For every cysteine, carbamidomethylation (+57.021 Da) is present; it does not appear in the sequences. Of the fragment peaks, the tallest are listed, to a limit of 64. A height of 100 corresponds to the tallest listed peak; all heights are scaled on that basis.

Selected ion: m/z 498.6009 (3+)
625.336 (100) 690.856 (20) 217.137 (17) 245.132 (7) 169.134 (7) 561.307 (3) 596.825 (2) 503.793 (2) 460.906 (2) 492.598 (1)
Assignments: y11++ at 625.336 | y12++ at 690.856 | a2+ at 217.137 | b2+ at 245.132 | y9++ at 561.307 | y10++ at 596.825 | y8++ at 503.793 | y12+++ at 460.906 | parent-H2O+++ at 492.598
Possible peptides:
  LMGADSLQLFRSR (confidence 0.90)
Chemical formula: C64H108N20O19S | Precursor mass error: -0.8 ppm | Measured neutral mass: 1492.781 Da | Order not shown by the fragments: S6-R13

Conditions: Sample details: run type: standard. Spectra were acquired by HCD fragmentation. The sample consists of synthetic peptides.